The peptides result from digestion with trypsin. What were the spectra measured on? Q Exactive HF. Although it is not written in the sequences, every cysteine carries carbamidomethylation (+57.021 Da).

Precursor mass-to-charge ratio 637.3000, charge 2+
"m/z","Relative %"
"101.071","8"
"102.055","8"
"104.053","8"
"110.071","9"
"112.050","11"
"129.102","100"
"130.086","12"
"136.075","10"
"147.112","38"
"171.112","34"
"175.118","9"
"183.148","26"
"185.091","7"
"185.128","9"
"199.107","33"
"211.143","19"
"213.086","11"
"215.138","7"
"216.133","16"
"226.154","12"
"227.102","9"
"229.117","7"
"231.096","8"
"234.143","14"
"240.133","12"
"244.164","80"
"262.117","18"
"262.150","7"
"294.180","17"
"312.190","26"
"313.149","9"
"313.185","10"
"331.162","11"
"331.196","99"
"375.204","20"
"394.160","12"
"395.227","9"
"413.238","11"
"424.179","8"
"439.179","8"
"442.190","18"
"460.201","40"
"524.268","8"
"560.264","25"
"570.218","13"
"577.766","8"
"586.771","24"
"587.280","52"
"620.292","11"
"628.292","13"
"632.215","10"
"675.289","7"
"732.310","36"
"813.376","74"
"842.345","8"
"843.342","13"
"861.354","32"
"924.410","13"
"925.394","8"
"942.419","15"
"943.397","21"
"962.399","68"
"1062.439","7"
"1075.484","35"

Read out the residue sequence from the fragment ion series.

For the precursor at m/z 637.3000 in charge state 2+, the neutral mass is 1272.585 Da.

y-ion ladder, read starting at the C-terminus, from H2O plus a proton (19.018):
y1 147.112: +128.094 = K
y2 234.143: +87.031 = S
y3 331.196: +97.053 = P
y ion 560.264: +229.068 = maybe D + N; order not shown
y ion 675.289: +115.025 = D
y ion 732.310: +57.021 = G
y ion 861.354: +129.044 = E
y ion 962.399: +101.045 = T
y ion 1075.484: +113.085 = L/I
Remainder from the last y ion to MH+: 198.11 = maybe P + T; order not shown

b series, read from the N-terminus, starting from a proton (1.007):
b2 199.107: +198.100 = maybe P + T; order not shown
b3 312.190: +113.083 = L/I
b4 413.238: +101.048 = T
b ion 943.397: +530.159 = an unassigned stretch
Gap between the last b ion and the whole peptide (MH+, less water): 312.19 = tentatively R + R

Reading, N- to C-terminus: <gap 198.100>LTEGD<gap 229.068>PSK (unresolved stretches are given as masses). L = Leu or Ile.

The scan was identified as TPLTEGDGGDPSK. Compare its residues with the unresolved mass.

198.100 = TP (calculated 198.100)
229.068 = GGD (calculated 229.070)
Peptide mass: 1272.583 Da (calculated).

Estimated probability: 99%
Ions assigned:
147.112 y1
234.143 y2
331.196 y3
560.264 y6
675.289 y7
732.310 y8
861.354 y9
962.399 y10
1075.484 y11
586.771 y12^2+
199.107 b2
312.190 b3
413.238 b4
943.397 b10
129.102 y1-H2O
130.086 y1-NH3
216.133 y2-H2O
313.185 y3-H2O
843.342 y9-H2O
577.766 y12-H2O^2+
294.180 b3-H2O
395.227 b4-H2O
524.268 b5-H2O
171.112 a2
628.292 parent-H2O^2+
183.148 internal-PL-CO
185.091 internal-PS
211.143 internal-PL
213.086 internal-DP
215.138 internal-LT
231.096 internal-TE
102.055 immonium E